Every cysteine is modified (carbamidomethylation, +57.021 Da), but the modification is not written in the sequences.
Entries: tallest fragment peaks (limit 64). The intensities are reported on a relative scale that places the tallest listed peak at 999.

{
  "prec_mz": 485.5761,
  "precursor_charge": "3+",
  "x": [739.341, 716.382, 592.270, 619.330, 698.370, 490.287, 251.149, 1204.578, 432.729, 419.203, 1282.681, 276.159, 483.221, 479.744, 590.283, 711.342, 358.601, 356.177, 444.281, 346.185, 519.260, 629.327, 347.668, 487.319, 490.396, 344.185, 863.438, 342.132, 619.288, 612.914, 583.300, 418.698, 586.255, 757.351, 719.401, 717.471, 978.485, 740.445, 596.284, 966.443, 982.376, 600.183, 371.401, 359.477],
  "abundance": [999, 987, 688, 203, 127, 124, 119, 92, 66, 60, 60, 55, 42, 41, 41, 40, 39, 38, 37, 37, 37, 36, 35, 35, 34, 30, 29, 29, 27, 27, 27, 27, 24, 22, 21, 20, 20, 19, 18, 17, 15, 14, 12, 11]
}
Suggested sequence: LHPEDFPEK(hib)EK
How sure: 0.90
Alternatives: none close
Calculated monoisotopic mass: 1453.7089 Da | Precursor error: -1.7 ppm | Bond coverage: 7 of 10 | Protein match: NADH dehydrogenase [ubiquinone] 1 subunit C2 (Ndufc2, Q9CQ54) | Protein positions: 96-106 | Species: Mus musculus | Measured neutral mass: 1453.706 Da
Peak labels: 251.149 -> b2; 276.159 -> y2; 342.132 -> int(PED); 418.698 -> b7^2+; 483.221 -> b8^2+; 490.287 -> y3; 590.283 -> b9^2+; 592.270 -> b5; 619.330 -> y4; 698.370 -> y5-18; 711.342 -> a6; 716.382 -> y5; 739.341 -> b6; 863.438 -> y6; 978.485 -> y7; 1204.578 -> y9

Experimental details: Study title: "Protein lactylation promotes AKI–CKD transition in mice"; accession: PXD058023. The sample derives from Mus musculus. Recorded for this sample: material: kidney. Proteolytic enzyme: trypsin. Acquisition instrument: timsTOF Pro. Where isotope peaks gave a fragment's charge, it was converted to its singly charged m/z.